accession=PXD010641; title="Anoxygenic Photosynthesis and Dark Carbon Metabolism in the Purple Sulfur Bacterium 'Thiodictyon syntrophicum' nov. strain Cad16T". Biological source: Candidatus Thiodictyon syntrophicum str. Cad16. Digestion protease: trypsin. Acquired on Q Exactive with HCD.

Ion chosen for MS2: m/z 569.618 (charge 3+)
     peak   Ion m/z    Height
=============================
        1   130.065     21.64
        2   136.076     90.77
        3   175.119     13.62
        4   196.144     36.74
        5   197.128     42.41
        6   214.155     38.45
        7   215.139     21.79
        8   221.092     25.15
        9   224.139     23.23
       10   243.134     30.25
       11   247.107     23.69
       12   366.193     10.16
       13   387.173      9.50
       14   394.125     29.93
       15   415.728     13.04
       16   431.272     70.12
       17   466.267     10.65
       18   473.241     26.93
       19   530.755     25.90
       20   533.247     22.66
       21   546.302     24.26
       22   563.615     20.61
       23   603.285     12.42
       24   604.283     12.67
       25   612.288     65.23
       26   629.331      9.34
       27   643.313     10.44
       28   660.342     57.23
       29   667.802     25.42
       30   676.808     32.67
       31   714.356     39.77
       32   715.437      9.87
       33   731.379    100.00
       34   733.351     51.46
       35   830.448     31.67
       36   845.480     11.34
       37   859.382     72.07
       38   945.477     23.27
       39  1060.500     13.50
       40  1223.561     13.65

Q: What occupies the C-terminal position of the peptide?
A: Lysine, i.e. K.

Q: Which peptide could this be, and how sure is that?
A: QLLEYDDVANDQRK
How sure: 0.99

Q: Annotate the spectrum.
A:
431.272,y3
546.302,y4
660.342,y5
731.379,y6
366.193,y6++
830.448,y7
415.728,y7++
945.477,y8
473.241,y8++
1060.500,y9
530.755,y9++
1223.561,y10
612.288,y10++
676.808,y11++
733.351,y12++
643.313,y5-NH3
714.356,y6-NH3
603.285,y10-H2O++
667.802,y11-H2O++
224.139,b2-H2O
466.267,b4-H2O
629.331,b5-H2O
859.382,b7-H2O
214.155,a2
563.615,p-H2O+++
215.139,internal-LE-CO
243.134,internal-LE
394.125,internal-YDD
136.076,imm. Y

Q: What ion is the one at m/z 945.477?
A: Ion y8 is the peak at m/z 945.477: the last 8 residues (DVANDQRK), charge 1+.

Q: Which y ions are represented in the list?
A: y3, y4, y5, y6, y7, y8, y9, y10, y11 and y12.